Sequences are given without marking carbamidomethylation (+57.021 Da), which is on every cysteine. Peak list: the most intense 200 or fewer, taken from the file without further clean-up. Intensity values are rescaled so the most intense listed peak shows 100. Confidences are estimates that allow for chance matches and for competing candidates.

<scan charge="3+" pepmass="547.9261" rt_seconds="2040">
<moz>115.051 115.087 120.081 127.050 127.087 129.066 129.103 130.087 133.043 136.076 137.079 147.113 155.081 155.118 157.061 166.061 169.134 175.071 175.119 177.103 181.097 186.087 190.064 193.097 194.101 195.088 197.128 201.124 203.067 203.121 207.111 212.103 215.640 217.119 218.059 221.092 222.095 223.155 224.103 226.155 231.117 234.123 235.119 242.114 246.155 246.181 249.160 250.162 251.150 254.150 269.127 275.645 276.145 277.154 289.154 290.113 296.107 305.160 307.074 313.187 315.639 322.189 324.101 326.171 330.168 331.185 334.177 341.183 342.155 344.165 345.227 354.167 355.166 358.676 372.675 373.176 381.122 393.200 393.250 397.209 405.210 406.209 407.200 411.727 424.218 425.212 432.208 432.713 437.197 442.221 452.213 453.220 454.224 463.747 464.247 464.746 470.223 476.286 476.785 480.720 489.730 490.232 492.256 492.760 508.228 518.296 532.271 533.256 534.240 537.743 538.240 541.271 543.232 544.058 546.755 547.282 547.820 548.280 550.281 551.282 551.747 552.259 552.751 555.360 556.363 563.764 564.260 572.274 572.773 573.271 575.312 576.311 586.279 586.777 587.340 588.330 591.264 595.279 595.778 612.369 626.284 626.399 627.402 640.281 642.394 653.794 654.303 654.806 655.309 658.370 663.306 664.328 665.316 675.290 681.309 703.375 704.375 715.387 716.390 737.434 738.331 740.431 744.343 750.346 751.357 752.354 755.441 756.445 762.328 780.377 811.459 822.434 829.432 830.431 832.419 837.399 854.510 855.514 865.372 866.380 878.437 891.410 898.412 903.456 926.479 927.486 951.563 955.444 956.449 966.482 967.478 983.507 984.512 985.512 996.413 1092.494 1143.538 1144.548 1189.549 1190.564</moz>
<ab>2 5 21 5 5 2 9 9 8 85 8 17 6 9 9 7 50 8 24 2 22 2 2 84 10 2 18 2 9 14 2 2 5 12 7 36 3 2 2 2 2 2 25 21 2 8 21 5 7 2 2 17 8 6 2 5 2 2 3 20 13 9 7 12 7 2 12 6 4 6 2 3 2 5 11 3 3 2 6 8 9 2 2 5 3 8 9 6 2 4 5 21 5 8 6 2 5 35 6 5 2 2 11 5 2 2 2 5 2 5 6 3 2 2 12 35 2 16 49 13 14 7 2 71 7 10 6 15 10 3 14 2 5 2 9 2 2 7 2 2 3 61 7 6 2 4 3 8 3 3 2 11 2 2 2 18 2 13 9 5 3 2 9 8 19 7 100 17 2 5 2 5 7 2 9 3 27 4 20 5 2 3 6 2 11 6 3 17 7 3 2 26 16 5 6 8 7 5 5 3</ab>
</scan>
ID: SDLHPHGFSNPMFR [99%]
PTMs: none
Calculated monoisotopic mass: 1640.7518 Da
Matched intensity: 16%
Cleavages seen: 9 of 13
Species: Frankia alni
Precursor neutral mass: 1640.756 Da
Matched peaks: y1 +R 175.119; y2 +F 322.189; y4 +PM 550.281; y4++ 275.645; y5 +N 664.328; y6 +S 751.357; y8 +GF 955.444; b2 +SD 203.067; b6++ 344.165; b7 +G 744.343; b7++ 372.675; b8 +F 891.410; b9++ +S 489.730; b10 +N 1092.494; b11 +P 1189.549; b11++ 595.279; y2-NH3 305.160; y4-H2O 532.271; y4-NH3 533.256; y11-H2O++ 654.806; b9-H2O++ 480.720; b10-H2O++ 537.743; b10-NH3++ 538.240; a2 175.071; imm(F) 120.081; y4++ isotope 276.145; b7++ isotope 373.176; b9++ isotope 490.232; y4 isotope 551.282; b11++ isotope 595.778; y11-H2O++ isotope 655.309; y6 isotope 752.354; y8 isotope 956.449
Looks chimeric with: GYLYCGPNGAGHFVK [z=3] - y1 147.113; b2 221.092; y2 246.181; b3 334.177; y3 393.250; y6 658.370; y7 715.387; y8 829.432; y10 983.507; y11 1143.538

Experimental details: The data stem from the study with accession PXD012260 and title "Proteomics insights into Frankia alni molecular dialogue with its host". The sample material stems from Frankia alni ACN14a. The sample: strain: ACN14a. Protein digestion was performed with trypsin. Instrument = Q Exactive.